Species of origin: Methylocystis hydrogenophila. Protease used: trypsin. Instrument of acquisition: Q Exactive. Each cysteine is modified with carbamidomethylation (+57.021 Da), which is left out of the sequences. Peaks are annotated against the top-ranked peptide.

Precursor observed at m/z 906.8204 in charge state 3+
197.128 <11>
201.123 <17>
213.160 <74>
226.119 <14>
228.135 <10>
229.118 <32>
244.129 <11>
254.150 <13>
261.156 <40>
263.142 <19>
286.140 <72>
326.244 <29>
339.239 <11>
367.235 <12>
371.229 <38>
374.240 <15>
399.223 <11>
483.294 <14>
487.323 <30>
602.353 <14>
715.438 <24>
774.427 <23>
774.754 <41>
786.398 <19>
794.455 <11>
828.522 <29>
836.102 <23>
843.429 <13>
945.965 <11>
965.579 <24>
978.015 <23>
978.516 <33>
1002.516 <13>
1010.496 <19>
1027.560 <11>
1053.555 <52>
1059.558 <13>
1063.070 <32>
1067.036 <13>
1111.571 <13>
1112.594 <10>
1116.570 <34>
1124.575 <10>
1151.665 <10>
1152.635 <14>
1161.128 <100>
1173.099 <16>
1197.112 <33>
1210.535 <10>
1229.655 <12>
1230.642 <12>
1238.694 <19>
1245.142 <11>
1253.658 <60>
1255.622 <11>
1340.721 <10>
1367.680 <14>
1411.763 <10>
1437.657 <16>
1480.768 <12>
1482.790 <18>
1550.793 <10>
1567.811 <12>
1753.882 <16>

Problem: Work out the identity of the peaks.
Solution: 201.123 [IS internal], 213.160 [b2], 228.135 [LN internal], 229.118 [LD internal], 244.129 [y2-NH3], 261.156 [y2], 326.244 [b3], 374.240 [y3], 483.294 [y8++], 487.323 [y4], 602.353 [y5], 715.438 [y6], 828.522 [y7], 836.102 [y22+++], 945.965 [b17++], 965.579 [y8], 1002.516 [b18++], 1053.555 [y18++], 1116.570 [b20++], 1151.665 [y9], 1197.112 [y21++], 1229.655 [b22++], 1238.694 [y10], 1245.142 [y22-NH3++], 1253.658 [y22++], 1367.680 [b13], 1480.768 [b14], 1567.811 [b15], 1753.882 [b16]

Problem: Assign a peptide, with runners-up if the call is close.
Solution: VILATDPDREGEAISWHLLDILNK
Match probability: 99%